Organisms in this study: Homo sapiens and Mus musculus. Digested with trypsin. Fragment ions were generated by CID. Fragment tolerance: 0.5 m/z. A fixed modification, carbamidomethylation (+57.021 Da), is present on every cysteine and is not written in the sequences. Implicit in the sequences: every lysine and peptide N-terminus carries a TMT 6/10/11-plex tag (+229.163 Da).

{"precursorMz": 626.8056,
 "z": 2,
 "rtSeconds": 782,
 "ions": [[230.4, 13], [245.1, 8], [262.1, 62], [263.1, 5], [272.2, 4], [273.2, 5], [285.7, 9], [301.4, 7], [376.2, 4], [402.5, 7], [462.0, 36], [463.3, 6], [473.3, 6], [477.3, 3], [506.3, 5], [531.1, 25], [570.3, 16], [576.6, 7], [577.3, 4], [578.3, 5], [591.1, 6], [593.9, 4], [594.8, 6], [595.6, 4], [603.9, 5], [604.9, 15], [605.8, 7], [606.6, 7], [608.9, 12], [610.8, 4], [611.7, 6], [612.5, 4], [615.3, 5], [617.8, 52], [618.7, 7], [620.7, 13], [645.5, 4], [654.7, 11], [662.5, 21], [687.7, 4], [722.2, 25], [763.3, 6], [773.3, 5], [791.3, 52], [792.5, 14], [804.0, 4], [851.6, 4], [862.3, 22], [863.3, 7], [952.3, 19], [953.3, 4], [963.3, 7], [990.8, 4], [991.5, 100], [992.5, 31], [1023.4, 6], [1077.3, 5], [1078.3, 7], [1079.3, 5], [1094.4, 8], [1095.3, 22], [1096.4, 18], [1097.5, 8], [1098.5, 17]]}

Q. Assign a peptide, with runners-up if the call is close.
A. ATEMEAESR
Probability: 0.99
Also possible: n/a

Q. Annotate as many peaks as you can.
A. 245.1 is y2-NH3, 262.1 is y2, 273.2 is a1, 462.0 is y4, 617.8 is precursor-H2O 2+, 722.2 is y6, 763.3 is a5, 773.3 is b5-H2O, 791.3 is b5, 862.3 is b6, 863.3 is b6 13C, 952.3 is y8, 953.3 is y8 13C, 991.5 is b7, 992.5 is b7 13C, 1078.3 is b8, 1079.3 is b8 13C

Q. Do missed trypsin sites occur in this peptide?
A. No missed cleavages.